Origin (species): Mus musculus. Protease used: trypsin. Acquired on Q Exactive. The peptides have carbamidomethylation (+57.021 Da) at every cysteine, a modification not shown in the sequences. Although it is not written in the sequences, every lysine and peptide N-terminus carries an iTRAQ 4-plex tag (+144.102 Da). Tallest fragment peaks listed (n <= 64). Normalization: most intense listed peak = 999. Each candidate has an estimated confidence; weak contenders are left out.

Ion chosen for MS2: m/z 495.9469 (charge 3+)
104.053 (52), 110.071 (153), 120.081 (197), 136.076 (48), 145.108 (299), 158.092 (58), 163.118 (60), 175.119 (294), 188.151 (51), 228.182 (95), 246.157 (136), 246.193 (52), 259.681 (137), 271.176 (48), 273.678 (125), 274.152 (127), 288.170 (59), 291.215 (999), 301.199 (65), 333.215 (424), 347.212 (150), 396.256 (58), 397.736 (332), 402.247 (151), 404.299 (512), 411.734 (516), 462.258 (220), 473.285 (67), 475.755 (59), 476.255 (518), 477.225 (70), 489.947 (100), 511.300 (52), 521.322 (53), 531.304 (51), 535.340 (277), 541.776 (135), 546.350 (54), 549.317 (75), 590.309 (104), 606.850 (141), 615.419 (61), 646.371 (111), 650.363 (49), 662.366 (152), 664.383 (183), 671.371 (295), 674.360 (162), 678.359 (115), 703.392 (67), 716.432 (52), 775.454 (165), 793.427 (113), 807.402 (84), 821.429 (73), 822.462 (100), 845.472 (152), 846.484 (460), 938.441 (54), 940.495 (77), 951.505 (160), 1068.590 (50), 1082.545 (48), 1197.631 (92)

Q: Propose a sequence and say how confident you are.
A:
1) EKFEEMIK (high)

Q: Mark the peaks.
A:
Imm-M	104.053
Imm-F	120.081
tag ion	145.108
a1	246.157
b2++	273.678
b1	274.152
y1	291.215
b3++	347.212
y2	404.299
b4++	411.734
b5++	476.255
prec-H2O+++	489.947
int KFE-H2O	531.304
y3	535.340
b6++	541.776
b2	546.350
int KFE	549.317
y7++	606.850
y4-H2O	646.371
y4	664.383
int KFEE	678.359
y5	793.427
b4	822.462
y6	940.495
b5	951.505
b6	1082.545

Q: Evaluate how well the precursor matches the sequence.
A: The computed m/z is 495.9498; the error is therefore -5.7 ppm.

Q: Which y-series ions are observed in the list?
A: y1, y2, y3, y4, y5, y6 and y7.